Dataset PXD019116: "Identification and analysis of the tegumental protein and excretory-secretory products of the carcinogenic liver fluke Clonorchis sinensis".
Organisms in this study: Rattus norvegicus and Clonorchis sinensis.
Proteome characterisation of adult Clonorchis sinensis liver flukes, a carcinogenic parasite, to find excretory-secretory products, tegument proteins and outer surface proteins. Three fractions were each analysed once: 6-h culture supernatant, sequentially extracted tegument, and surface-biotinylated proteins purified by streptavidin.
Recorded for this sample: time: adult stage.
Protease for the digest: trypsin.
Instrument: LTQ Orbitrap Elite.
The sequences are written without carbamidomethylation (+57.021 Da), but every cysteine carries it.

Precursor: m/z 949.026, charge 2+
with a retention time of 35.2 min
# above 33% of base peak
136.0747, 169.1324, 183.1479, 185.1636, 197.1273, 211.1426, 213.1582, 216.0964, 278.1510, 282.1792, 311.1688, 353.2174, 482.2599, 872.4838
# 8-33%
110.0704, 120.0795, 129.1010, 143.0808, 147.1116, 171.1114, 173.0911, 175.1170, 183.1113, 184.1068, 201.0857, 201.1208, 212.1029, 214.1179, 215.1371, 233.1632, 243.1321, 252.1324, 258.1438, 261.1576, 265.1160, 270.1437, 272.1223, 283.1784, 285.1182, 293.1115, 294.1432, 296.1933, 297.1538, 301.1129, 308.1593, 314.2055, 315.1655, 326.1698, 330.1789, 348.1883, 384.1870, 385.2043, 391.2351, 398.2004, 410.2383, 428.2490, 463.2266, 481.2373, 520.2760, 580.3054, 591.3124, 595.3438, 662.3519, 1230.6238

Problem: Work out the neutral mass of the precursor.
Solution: It comes to 1896.037 Da, via (m/z − 1.00728) × 2.

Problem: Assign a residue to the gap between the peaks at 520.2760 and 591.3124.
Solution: The match is alanine (A): gap 71.0364, residue mass 71.0371.

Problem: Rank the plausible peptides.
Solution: IVTNPVNSTVPIAAEIMK
How sure: confident, 99%

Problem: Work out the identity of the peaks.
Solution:
y1-18	129.1010
y1	147.1116
a2	185.1636
b2	213.1582
int(AAE)	272.1223
y2	278.1510
int(PIA)	282.1792
b3-18	296.1933
int(VTN-18)	297.1538
int(NPV)	311.1688
b3	314.2055
int(VTN)	315.1655
int(PIAA)	353.2174
int(STVP)	385.2043
y3	391.2351
int(PVNS)	398.2004
b4-18	410.2383
b4	428.2490
int(PIAAE)	482.2599
y4	520.2760
y5	591.3124
int(PIAAEI)	595.3438
y6	662.3519
y8	872.4838